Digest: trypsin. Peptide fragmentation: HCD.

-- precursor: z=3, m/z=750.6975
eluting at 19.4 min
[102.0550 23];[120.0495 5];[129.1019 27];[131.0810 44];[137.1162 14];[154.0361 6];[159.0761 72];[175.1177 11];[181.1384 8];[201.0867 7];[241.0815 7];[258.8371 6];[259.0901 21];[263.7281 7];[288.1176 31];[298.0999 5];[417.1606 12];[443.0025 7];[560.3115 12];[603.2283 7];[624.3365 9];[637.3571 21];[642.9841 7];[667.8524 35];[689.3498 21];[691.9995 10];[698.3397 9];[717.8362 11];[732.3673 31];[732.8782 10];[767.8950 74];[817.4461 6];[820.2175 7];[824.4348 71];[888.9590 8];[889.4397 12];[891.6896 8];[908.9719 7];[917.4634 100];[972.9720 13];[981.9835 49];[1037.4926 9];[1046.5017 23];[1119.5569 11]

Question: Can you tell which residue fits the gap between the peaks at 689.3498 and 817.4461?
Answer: The observed gap, 128.0963, agrees with the residue mass of lysine (K), 128.0950.

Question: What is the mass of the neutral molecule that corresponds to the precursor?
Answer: With 1.00728 as the proton mass, (m/z − 1.00728) × 3 = 2249.071 Da.

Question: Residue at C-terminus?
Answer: R = arginine.

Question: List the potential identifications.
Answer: SAEEGELAESKSSQKESAVQR [secure, 99%]

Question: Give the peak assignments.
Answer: 175.12 y1 +R | 560.31 y5 | 689.35 y6 +E | 817.45 y7 +K | 1119.56 y10 +SSQ | 624.34 y11 2+ +K | 667.85 y12 2+ +S | 732.37 y13 2+ +E | 767.90 y14 2+ +A | 824.43 y15 2+ +L | 888.96 y16 2+ +E | 917.46 y17 2+ +G | 981.98 y18 2+ +E | 1046.50 y19 2+ +E | 159.08 b2 +SA | 288.12 b3 +E | 417.16 b4 +E | 603.23 b6 +GE | 972.97 y18-H2O 2+ | 1037.49 y19-H2O 2+ | 131.08 a2 | 201.09 AE internal | 241.08 EE-H2O internal | 259.09 EE internal | 102.06 imm. E

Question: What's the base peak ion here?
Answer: The signal at m/z 917.4634 corresponds to y17 2+, namely the last 17 residues (GELAESKSSQKESAVQR), charge 2+.

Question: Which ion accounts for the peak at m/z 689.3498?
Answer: The peak at m/z 689.3498 belongs to y6, i.e. the last 6 residues (ESAVQR), charge 1+.

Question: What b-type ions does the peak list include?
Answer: b2, b3, b4 and b6.

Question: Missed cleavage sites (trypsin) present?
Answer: 2 missed: after K11 and K15.